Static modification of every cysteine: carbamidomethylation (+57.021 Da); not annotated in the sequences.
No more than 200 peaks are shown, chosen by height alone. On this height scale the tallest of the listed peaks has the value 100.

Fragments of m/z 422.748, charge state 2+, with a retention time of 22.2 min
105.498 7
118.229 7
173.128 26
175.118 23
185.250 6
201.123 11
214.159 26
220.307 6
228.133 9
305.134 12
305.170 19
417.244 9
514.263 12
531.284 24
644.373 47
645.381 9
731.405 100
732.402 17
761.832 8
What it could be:
* ISLNLER - 0.98
Mods: none; Calculated monoisotopic mass: 843.4814 Da; Backbone bonds with an ion: 5 of 6; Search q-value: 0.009; Observed mass: 843.481 Da
Ion assignments: 731.405 is y6, 644.373 is y5, 173.128 is a2, 531.284 is y4, 175.118 is y1, 732.402 is y6 iso1, 514.263 is y4-NH3, 201.123 is b2, 645.381 is y5 iso1, 417.244 is y3, 228.133 is internal LN

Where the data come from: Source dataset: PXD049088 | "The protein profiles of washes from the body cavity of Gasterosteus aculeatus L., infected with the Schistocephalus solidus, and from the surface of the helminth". Organisms in this study: Gasterosteus aculeatus and Schistocephalus solidus. Conditions of this sample: setting: wild-caught, freshwater lake. The peptides come from proteins digested with trypsin. Acquired on Q Exactive HF-X.